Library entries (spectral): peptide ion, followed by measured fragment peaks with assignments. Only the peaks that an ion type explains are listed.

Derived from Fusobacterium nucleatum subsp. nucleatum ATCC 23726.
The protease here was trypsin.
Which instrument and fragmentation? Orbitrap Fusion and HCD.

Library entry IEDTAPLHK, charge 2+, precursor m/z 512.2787
mz 102.055 abund 26 immonium E
mz 110.071 abund 46 immonium H
mz 129.102 abund 100 y1-H2O
mz 130.086 abund 35 y1-NH3
mz 147.113 abund 71 y1
mz 215.139 abund 76 a2
mz 243.134 abund 30 b2
mz 266.161 abund 24 y2-H2O
mz 284.172 abund 61 y2
mz 325.187 abund 15 y6-NH3++
mz 494.310 abund 67 y4
mz 565.346 abund 18 y5
mz 666.395 abund 21 y6
mz 781.422 abund 42 y7
mz 910.464 abund 26 y8
Probability correct: 99%

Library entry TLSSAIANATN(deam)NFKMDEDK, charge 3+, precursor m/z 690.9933
mz 187.144 abund 100 a2
mz 215.139 abund 21 b2
mz 228.098 abund 22 internal SSA-H2O
mz 246.109 abund 12 internal SSA
mz 257.125 abund 4 internal ANA
mz 262.140 abund 9 y2
mz 272.161 abund 4 internal SAI
mz 299.172 abund 3 internal IAN
mz 302.172 abund 3 b3
mz 359.193 abund 4 internal LSSA
mz 373.173 abund 6 y3-H2O
mz 391.183 abund 4 y3
mz 442.230 abund 3 b5-H2O
mz 506.209 abund 7 y4
mz 619.240 abund 3 y5-H2O
mz 637.250 abund 12 y5
mz 749.828 abund 6 y13++
mz 912.414 abund 8 y7
mz 1026.456 abund 12 y8
mz 1124.464 abund 3 y9-NH3
mz 1141.482 abund 18 y9
mz 1224.519 abund 3 y10-H2O
mz 1242.530 abund 14 y10
mz 1313.565 abund 8 y11
mz 1410.588 abund 4 y12-NH3
mz 1427.612 abund 7 y12
mz 1481.626 abund 3 y13-NH3
mz 1498.646 abund 6 y13
Probability correct: 95%